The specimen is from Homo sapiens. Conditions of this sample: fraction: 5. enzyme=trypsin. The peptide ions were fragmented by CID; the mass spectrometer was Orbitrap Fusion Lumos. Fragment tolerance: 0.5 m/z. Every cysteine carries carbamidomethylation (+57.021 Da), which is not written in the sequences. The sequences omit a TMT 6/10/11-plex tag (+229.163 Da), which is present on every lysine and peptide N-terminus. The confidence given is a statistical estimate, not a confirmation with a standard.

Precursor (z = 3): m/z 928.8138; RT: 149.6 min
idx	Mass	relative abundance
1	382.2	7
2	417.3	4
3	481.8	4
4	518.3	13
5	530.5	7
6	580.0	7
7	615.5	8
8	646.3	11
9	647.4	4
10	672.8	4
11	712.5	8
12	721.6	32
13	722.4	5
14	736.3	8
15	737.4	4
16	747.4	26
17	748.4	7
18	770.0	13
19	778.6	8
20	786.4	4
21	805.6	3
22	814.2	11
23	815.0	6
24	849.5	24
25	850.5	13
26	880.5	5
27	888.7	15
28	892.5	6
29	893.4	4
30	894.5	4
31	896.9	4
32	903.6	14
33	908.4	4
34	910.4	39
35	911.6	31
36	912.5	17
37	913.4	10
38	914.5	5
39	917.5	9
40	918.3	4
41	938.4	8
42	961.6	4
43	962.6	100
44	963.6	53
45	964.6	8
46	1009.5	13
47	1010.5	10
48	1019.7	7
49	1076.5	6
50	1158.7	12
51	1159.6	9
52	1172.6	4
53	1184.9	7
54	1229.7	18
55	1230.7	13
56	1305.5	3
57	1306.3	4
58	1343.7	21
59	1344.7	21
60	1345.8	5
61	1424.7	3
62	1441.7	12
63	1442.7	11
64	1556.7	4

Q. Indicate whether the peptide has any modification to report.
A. None to report.

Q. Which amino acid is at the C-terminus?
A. R, that is, arginine.

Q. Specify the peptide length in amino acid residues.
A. Residue count: 22.

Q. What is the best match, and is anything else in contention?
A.
1) MDIFLLPVANPDGYVYTQTQNR | firm, 99%

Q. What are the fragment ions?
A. 417.3 (y3) | 518.3 (y4) | 615.5 (y10²⁺ or b9²⁺) | 646.3 (y5) | 647.4 (y5 13C) | 672.8 (y11²⁺) | 721.6 (y12²⁺) | 736.3 (b4) | 737.4 (b4 13C) | 747.4 (y6) | 748.4 (y6 13C) | 778.6 (b12²⁺ or y13²⁺) | 814.2 (y14²⁺) | 849.5 (b5) | 850.5 (b5 13C) | 888.7 (b14²⁺) | 892.5 (y7-H2O) | 910.4 (y7) | 938.4 (b15²⁺) | 962.6 (b6) | 963.6 (b6 13C) | 1009.5 (y8) | 1010.5 (y8 13C) | 1019.7 (b16²⁺) | 1158.7 (b8) | 1159.6 (b8 13C) | 1172.6 (y9) | 1229.7 (b9 or y10) | 1343.7 (b10) | 1344.7 (b10 13C) | 1424.7 (y12-NH3) | 1441.7 (y12) | 1442.7 (y12 13C)

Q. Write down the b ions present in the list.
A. b4, b5, b6, b8, b10, b14, b15 and b16.

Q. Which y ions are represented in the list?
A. y3, y4, y5, y6, y7, y8, y9, y11, y12 and y14.